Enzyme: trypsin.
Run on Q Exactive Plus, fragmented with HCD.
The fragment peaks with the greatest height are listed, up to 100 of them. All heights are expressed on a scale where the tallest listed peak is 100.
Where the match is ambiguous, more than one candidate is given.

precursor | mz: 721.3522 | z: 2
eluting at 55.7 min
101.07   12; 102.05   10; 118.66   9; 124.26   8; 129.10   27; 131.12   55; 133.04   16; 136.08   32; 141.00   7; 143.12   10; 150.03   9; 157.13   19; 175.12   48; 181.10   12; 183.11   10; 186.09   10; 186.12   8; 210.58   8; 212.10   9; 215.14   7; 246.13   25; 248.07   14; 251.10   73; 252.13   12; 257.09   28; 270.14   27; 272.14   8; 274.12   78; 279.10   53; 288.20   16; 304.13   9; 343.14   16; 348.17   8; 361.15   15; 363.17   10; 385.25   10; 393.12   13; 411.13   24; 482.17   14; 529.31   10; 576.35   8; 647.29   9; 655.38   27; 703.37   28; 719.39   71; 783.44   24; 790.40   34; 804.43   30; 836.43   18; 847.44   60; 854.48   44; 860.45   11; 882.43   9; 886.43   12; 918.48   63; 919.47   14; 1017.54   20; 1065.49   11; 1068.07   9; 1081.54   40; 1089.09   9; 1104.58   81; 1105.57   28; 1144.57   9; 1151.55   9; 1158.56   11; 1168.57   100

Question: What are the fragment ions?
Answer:
mz,ion
175.12,y1 +R
288.20,y2 +I
719.39,y6
847.44,y7 +Q
918.48,y8 +A
1081.54,y9 +Y
1168.57,y10 +S
274.12,b2 +IC(+57.02)
361.15,b3 +S
655.38,y6-64
783.44,y7-64
854.48,y8-64
1017.54,y9-64
1104.58,y10-64
1151.55,y10-17
343.14,b3-18
246.13,a2
363.17,YAQ internal
393.12,C(+57.02)SY-18 internal
411.13,C(+57.02)SY internal
482.17,C(+57.02)SYA internal
101.07,immonium Q
133.04,immonium C(cam)
136.08,immonium Y

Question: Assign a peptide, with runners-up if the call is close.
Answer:
#1 IC(+57.02)SYAQGM(+15.99)NLIR (confident, 99%)

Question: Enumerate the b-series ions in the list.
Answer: b2 and b3.